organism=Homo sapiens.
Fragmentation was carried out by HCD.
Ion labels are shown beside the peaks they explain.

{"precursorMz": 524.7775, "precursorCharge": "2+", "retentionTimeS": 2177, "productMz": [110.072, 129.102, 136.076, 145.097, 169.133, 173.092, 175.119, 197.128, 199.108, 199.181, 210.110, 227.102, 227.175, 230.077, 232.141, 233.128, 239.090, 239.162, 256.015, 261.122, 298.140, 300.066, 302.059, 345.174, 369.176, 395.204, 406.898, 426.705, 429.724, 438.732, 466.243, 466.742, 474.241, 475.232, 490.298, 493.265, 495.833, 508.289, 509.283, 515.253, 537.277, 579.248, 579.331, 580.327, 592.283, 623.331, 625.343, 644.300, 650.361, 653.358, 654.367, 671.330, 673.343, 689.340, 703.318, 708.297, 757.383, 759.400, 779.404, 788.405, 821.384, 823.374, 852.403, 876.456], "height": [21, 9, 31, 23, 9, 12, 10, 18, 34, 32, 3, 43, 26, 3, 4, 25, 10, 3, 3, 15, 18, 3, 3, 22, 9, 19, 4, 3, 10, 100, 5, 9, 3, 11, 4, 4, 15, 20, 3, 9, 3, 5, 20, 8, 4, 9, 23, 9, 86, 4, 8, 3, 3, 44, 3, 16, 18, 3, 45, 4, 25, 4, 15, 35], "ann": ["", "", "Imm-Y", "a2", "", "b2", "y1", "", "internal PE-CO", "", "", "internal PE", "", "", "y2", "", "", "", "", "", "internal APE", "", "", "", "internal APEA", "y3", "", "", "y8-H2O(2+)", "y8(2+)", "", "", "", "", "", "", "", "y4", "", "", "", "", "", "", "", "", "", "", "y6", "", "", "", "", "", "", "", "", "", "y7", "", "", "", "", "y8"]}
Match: TAPEAALYGR, probable
Elemental formula: C46H73N13O15 | Error: +5.3 ppm | Matched intensity: 50% | Bond coverage: 7 of 9 | Precursor neutral mass: 1047.540 Da | Stretches of unproven order: T1-A2